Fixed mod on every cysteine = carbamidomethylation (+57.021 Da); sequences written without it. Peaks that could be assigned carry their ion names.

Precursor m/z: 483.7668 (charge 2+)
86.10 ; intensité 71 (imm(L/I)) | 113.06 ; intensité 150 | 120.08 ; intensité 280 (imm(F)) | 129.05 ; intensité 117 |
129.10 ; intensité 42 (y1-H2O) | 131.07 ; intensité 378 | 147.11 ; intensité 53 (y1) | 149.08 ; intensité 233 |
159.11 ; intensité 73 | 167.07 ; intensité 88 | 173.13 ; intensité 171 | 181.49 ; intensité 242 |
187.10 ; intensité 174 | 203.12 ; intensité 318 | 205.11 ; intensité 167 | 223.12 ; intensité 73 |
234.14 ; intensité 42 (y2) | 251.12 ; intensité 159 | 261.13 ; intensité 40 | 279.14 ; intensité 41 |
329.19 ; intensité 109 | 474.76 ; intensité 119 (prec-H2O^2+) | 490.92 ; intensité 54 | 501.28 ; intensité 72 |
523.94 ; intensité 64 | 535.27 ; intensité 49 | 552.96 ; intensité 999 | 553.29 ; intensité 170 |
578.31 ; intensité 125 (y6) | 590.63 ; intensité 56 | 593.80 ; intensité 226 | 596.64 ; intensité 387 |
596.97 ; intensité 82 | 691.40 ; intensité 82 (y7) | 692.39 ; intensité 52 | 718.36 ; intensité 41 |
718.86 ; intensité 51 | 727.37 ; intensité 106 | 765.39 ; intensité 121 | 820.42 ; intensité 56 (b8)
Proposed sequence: QFISSGLSK
Match confidence: 70%
Other contenders: another sequence or form - 30%
Observed mass: 965.519 Da

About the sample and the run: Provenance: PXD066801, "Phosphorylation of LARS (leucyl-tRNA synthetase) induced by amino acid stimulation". The sample was prepared from Homo sapiens. Sample conditions: strain: HEK293T; material: cells; genotype: overexpression of FLAG-tagged LARS; extract: anti-FLAG affinity purification, in-gel digest of LARS band. Protease used: trypsin. Instrument = Orbitrap Eclipse.